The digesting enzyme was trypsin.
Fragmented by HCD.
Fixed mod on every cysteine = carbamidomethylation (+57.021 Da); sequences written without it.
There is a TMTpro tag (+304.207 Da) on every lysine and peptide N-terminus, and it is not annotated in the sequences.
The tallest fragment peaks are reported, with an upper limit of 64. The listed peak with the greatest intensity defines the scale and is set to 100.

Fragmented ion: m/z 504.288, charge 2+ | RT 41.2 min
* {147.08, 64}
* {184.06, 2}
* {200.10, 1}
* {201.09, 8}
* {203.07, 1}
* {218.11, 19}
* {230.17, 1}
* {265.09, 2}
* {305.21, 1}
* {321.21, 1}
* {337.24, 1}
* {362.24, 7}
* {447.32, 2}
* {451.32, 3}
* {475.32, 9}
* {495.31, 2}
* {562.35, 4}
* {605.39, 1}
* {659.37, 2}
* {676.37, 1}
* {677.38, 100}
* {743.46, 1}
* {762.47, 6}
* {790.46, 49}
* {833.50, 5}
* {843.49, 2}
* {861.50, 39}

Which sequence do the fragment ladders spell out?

The 2+ precursor ion, m/z 504.288, has neutral mass 1006.561 Da.

b series (read from the N-terminus; start 1.007, a proton):
b1 362.24: +361.23 = G with the terminal +304.21
b2 475.32: +113.08 = L/I
b3 562.35: +87.03 = S
b4 677.38: +115.03 = D
b5 790.46: +113.08 = L/I
b6 861.50: +71.04 = A
From the final b ion to the full peptide (MH+, water subtracted): 128.06 = Q

Assigned peptide GISDLAQ, theoretical mass 1006.562 Da. The steps do not tell L from I, so the letters chosen there are not shown by the ladders.

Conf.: high
Peak assignments: y1 at 147.08; y2-H2O at 200.10; y2-NH3 at 201.09; int(SD) at 203.07; y2 at 218.11; intact tag at 305.21; b1 at 362.24; a2 at 447.32; b2 at 475.32; b3 at 562.35; b4-H2O at 659.37; b4 at 677.38; a5 at 762.47; b5 at 790.46; a6 at 833.50; b6-H2O at 843.49; b6 at 861.50